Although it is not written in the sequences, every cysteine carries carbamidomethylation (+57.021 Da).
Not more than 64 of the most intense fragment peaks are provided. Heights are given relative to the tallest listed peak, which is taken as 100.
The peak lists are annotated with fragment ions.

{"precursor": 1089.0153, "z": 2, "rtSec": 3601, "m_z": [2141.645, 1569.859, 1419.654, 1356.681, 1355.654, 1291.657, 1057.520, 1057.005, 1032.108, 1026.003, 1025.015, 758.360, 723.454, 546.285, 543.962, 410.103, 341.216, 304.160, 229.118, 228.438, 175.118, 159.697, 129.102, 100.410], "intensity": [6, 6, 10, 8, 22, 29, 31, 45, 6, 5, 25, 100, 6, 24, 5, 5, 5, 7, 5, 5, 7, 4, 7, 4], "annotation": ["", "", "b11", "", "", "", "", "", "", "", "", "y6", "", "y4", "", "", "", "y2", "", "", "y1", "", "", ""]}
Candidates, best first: {"M[Oxidation]RHYEVM[Oxidation]VILDPDLEER": 0.90}
Monoisotopic mass: 2176.0293 Da; Intensity explained: 39%; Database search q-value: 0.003; Source protein: Small ribosomal subunit protein bS6 (rpsF, Q9X8U2); Residues: 1-17; Protein's organism: Streptomyces coelicolor

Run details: The sample derives from Streptomyces coelicolor A3(2). Recorded for this sample: strain: A3(2); material: 70S ribosome fraction; genotype: wblC deletion mutant; treatment: tetracycline; dose: 0.25 µg/ml; time: 2 h. Enzyme: trypsin. Note that the data were acquired on Q Exactive with HCD fragmentation.